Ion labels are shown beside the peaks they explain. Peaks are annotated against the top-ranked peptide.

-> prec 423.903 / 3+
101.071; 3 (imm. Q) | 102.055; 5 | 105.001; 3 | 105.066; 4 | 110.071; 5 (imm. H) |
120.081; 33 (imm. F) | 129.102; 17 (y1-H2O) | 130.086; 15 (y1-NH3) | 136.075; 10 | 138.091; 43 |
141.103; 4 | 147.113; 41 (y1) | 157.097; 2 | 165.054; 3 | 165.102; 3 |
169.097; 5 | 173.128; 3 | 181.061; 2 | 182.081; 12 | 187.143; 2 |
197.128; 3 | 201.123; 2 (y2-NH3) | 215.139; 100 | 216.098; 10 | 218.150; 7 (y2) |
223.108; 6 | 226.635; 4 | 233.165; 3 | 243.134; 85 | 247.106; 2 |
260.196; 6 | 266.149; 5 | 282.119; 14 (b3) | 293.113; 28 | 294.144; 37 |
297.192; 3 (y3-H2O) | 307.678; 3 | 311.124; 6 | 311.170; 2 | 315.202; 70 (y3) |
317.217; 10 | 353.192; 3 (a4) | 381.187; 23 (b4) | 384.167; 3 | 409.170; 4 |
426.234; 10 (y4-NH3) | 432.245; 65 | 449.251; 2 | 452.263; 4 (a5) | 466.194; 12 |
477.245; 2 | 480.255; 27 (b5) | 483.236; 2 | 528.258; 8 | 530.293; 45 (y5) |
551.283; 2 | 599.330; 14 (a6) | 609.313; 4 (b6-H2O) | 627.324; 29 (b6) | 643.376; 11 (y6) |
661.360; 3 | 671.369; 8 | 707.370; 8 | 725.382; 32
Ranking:
1) GSHVVFISQPAK [99%]
Modifications: none
Calculated monoisotopic mass: 1268.6877 Da
Backbone bonds with an ion: 8 of 11
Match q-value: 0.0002

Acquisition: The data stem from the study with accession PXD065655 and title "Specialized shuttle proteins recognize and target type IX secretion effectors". The sample was taken from Flavobacterium johnsoniae. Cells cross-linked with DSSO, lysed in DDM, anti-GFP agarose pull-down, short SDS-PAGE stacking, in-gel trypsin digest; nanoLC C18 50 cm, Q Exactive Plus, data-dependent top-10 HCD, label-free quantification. The peptides come from proteins digested with trypsin. Data acquired on Q Exactive Plus. Where isotope peaks gave a fragment's charge, it was converted to its singly charged m/z.